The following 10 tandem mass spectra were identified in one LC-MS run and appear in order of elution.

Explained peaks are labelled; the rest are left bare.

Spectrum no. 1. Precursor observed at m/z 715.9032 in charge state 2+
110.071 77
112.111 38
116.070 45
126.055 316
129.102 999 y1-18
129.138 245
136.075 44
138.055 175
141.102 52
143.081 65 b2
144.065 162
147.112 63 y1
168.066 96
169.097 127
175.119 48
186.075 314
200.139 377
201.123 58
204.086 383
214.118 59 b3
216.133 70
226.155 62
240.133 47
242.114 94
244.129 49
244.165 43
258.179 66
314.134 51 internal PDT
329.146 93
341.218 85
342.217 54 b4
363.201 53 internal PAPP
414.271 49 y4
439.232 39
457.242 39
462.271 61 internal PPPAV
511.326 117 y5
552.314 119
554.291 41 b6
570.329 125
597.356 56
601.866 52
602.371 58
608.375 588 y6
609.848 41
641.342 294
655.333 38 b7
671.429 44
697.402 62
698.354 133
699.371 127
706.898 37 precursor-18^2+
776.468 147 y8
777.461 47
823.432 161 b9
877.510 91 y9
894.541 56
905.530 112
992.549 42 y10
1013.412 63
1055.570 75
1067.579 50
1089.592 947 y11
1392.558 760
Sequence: AAAKPDTPAPPPAVK
Conf.: firm
Close rivals: none
Theoretical neutral mass: 1429.7929 Da
Cleavages seen: 10 of 14
From protein: Nucleolin (LOC103513769, A0A3Q0J7K5)

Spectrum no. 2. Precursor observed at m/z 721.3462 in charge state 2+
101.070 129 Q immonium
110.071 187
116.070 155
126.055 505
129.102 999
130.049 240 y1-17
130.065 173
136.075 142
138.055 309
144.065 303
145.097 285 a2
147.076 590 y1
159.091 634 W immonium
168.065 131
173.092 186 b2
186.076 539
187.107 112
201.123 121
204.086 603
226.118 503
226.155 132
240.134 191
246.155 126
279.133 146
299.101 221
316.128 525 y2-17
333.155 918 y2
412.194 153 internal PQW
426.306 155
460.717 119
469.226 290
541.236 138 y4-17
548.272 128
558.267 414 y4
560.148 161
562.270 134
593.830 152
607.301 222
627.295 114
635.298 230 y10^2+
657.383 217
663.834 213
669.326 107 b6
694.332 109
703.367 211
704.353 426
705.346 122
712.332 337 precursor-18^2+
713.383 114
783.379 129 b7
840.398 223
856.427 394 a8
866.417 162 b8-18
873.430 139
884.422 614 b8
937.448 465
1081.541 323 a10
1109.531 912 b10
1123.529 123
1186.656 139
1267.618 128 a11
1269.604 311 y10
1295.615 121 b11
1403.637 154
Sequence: TAPQRDNTPQWQ
Conf.: firm
Close rivals: none
Theoretical neutral mass: 1440.6746 Da
Cleavages seen: 6 of 11
From protein: Activating signal cointegrator 1 complex subunit 2 homolog (LOC103508170, A0A1S3CZB2)

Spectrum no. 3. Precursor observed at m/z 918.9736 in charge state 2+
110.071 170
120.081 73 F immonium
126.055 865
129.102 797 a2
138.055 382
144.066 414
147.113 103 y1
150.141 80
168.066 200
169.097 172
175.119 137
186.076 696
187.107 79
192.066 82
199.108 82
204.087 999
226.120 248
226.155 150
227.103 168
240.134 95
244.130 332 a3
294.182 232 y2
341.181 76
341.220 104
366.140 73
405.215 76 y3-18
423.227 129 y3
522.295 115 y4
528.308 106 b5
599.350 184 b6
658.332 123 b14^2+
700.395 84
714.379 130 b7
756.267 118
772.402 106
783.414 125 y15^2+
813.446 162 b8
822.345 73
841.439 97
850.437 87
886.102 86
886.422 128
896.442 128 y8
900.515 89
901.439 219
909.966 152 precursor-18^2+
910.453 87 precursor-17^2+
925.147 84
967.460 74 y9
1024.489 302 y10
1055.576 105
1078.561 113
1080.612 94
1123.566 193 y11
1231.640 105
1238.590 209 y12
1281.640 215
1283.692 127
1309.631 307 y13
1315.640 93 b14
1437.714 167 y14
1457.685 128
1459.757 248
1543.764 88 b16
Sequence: GVDKKADVGAGSTEVEFK
Conf.: firm
Close rivals: none
Theoretical neutral mass: 1835.9265 Da
Cleavages seen: 12 of 17
From protein: 40S ribosomal protein S10-like (LOC103519819, Q0PXY1)

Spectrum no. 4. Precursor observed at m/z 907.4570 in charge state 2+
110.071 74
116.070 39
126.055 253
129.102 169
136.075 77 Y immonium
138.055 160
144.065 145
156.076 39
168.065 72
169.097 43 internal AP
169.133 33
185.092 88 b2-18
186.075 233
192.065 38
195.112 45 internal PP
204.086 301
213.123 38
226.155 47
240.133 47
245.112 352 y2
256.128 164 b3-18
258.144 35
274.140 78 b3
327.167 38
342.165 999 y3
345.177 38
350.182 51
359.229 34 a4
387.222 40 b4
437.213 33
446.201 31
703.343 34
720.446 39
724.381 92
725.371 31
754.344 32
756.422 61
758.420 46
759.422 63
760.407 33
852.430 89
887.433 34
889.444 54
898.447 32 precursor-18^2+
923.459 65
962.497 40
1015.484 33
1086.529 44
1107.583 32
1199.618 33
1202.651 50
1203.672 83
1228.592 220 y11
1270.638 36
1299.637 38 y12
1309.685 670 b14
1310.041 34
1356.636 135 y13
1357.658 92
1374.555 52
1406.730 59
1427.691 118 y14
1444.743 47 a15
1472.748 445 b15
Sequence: TTAIAGAPIRGNADYPPE
Conf.: good
Close rivals: none
Theoretical neutral mass: 1812.9006 Da
Cleavages seen: 8 of 17
From protein: Death-associated protein 1 (LOC103518836, A0A1S3DJB6)

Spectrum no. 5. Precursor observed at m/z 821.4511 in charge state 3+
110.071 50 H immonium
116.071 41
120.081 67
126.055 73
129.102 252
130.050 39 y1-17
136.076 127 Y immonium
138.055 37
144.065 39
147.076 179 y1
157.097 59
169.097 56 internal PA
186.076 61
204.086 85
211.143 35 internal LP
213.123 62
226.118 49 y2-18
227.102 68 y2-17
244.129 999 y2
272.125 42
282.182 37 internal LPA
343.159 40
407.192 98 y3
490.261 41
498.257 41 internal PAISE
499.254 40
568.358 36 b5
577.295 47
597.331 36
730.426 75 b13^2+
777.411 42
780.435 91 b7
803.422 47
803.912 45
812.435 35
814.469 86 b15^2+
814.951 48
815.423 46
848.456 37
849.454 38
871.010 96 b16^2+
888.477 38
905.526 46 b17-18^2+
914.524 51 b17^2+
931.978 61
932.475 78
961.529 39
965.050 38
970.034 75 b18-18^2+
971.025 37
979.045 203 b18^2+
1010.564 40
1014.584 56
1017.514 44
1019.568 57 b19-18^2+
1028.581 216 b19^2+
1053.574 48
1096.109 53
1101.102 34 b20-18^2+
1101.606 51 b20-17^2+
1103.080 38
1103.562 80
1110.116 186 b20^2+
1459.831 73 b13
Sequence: AIVQRPDTKHLSLPAISEVYPQ
Conf.: good
Close rivals: none
Theoretical neutral mass: 2461.3329 Da
Cleavages seen: 10 of 21
From protein: Allergen Cr-PI (LOC103514781, A0A1S4EI64)

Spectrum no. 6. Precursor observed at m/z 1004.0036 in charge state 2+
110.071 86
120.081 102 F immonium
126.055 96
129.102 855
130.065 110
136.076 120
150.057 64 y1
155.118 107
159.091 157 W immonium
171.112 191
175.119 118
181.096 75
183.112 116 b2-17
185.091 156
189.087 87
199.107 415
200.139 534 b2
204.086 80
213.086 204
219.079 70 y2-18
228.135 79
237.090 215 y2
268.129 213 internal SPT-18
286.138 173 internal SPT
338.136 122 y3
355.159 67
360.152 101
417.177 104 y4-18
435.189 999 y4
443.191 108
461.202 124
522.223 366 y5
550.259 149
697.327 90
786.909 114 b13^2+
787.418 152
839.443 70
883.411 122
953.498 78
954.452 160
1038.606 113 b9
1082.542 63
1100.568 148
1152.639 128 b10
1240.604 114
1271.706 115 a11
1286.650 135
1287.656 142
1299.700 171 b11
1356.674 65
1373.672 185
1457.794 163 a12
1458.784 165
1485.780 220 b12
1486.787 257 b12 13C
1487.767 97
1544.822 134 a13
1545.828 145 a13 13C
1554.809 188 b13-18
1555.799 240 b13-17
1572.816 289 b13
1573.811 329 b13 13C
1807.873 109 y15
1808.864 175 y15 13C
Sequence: AKPTELREINFWSPTSM
Conf.: firm
Close rivals: none
Theoretical neutral mass: 2005.9931 Da
Cleavages seen: 9 of 16
From protein: Uncharacterized protein LOC103506185 (LOC103506185, A0A3Q0ILN7)

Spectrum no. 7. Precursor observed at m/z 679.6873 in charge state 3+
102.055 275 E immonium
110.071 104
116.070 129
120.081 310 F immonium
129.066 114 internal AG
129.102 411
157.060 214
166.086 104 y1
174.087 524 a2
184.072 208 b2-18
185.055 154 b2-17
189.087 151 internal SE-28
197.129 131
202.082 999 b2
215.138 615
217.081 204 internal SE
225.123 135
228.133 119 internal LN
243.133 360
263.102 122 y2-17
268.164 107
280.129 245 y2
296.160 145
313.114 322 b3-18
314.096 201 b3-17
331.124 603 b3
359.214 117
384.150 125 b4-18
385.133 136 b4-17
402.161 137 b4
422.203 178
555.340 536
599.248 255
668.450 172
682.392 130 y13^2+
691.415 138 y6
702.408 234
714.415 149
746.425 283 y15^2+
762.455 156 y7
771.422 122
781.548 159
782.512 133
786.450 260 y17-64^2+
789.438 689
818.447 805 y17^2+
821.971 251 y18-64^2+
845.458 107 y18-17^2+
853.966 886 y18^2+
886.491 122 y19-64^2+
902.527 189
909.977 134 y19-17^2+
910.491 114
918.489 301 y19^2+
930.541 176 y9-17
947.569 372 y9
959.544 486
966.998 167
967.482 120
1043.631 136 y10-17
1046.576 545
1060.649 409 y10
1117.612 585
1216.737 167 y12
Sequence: NSEAGSGAM(ox)GVLGKAKGLLNF
Conf.: firm
Close rivals: none
Theoretical neutral mass: 2036.0361 Da
Cleavages seen: 12 of 20
From protein: Uncharacterized protein LOC103507921 isoform X2 (LOC103507921, A0A3Q0IVQ9)

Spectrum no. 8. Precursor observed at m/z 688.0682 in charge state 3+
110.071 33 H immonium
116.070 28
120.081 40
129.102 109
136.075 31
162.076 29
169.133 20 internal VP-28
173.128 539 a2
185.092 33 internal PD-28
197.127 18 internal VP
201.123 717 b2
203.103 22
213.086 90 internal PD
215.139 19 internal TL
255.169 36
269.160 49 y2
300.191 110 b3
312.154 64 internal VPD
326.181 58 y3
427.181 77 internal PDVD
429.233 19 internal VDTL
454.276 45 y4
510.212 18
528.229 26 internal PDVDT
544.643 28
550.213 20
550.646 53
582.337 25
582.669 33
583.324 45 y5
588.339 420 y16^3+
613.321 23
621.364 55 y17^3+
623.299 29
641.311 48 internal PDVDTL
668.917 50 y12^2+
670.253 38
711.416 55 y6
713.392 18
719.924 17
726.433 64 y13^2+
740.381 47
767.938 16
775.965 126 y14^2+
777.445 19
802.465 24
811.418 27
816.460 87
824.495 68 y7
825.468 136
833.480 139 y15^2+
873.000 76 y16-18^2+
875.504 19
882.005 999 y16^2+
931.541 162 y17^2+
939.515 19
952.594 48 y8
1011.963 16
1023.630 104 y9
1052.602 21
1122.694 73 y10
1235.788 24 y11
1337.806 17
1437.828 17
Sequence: SIVPDVDTLVAKLKEKGHI
Conf.: firm
Close rivals: none
Theoretical neutral mass: 2061.1834 Da
Cleavages seen: 16 of 18
From protein: Electron transfer flavoprotein subunit beta (LOC103518880, A0A1S4EMQ4)

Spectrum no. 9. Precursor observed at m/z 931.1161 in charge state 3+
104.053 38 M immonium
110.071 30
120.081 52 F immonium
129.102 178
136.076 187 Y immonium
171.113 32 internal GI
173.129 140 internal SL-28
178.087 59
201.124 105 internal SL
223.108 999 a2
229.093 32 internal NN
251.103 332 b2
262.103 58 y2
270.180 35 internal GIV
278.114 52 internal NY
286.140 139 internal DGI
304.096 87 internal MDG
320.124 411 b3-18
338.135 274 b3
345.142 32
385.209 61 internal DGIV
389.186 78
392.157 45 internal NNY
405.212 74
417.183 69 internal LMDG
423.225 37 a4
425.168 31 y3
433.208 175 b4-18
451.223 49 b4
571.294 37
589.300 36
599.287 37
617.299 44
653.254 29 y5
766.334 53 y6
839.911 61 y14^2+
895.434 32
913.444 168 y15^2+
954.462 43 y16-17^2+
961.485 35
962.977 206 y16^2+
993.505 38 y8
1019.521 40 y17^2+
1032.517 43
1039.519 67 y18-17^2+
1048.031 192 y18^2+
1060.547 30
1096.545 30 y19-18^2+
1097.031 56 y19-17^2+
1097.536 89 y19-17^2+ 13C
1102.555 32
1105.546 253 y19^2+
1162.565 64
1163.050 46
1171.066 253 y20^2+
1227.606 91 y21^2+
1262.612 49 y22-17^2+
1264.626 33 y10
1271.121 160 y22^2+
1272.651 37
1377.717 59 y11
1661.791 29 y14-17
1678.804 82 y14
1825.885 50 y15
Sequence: SYSLMDGIVFGEDLRDKVLNNYNE
Conf.: firm
Close rivals: none
Theoretical neutral mass: 2790.3171 Da
Cleavages seen: 16 of 23

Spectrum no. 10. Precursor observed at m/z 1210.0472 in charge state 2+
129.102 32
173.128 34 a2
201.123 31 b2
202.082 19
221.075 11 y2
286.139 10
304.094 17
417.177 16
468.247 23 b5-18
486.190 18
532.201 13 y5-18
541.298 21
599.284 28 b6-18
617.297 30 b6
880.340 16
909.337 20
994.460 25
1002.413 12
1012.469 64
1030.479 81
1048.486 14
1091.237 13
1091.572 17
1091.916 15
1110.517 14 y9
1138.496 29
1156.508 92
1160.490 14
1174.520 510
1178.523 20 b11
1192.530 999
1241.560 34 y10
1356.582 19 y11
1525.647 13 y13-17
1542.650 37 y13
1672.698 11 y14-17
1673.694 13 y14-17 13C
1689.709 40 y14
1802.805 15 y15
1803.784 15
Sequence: SLLDGMIFGEDMRQYLQSNSD
Conf.: good
Close rivals: none
Theoretical neutral mass: 2418.0832 Da
Cleavages seen: 8 of 20

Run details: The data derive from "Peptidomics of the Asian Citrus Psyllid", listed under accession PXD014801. This one is from Diaphorina citri. The spectra come from peptides that were not subjected to protease digestion. Instrument: Orbitrap Fusion Lumos.